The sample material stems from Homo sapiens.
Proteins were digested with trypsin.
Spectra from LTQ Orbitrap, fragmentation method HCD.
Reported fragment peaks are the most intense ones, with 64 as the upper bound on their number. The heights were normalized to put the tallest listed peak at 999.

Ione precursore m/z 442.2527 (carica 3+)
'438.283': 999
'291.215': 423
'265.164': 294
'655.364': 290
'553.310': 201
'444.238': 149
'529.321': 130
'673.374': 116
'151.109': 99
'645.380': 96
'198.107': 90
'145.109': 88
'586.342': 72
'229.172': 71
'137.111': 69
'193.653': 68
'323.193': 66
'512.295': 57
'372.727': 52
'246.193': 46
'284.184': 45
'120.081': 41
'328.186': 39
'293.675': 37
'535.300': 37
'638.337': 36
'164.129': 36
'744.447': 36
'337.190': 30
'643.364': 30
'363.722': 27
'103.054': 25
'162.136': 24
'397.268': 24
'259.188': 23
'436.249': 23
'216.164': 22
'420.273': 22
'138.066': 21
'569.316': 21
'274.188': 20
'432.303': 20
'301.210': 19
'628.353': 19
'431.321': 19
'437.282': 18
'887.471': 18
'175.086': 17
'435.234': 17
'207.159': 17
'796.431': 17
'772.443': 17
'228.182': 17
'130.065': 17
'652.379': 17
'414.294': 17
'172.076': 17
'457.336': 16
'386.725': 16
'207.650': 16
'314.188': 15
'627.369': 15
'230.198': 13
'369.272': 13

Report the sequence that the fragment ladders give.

Precursor m/z 442.2527, charge 3+, neutral mass 1323.736 Da.

y series read C-terminus first; origin at water plus a proton (19.018):
y1 291.215: +272.197 = K(+144.10)
y2 438.283: +147.068 = F
y3 553.310: +115.027 = D
y4 652.379: +99.069 = V
y6 796.431: +144.052 = perhaps G + S (order unknown)
Subtracting the last y ion from MH+: 528.31 = residues not identified by this step

b series read N-terminus first; origin at a proton (1.007):
b1 301.210: +300.203 = R with the terminal +144.10
b2 414.294: +113.084 = L/I
b3 529.321: +115.027 = D
b4 586.342: +57.021 = G
b5 673.374: +87.032 = S
b6 772.443: +99.069 = V
b7 887.471: +115.028 = D
Gap from the last b ion to MH+ - H2O: 419.26 = perhaps F + K(+144.10) (order unknown)

With a calculated mass of 1323.739 Da, [+144.1021]-RLDGSVDFK[+144.1021] is the matched peptide. Note that the steps do not separate L from I.

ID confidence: very strong
Fragment assignments:
120.081	immonium F
145.109	tag ion
151.109	b_1++
207.650	b_2++
265.164	b_3++
274.188	y_1-NH3
291.215	y_1
293.675	b_4++
301.210	b_1
328.186	b_5-H2O++
337.190	b_5++
386.725	b_6++
397.268	b_2-NH3
414.294	b_2
420.273	y_2-H2O
435.234	b_7-H2O++
436.249	precursor-H2O+++
438.283	y_2
444.238	b_7++
512.295	b_3-NH3
529.321	b_3
535.300	y_3-H2O
553.310	y_3
569.316	b_4-NH3
586.342	b_4
645.380	a_5
652.379	y_4
655.364	b_5-H2O
673.374	b_5
744.447	a_6
772.443	b_6
796.431	y_6
887.471	b_7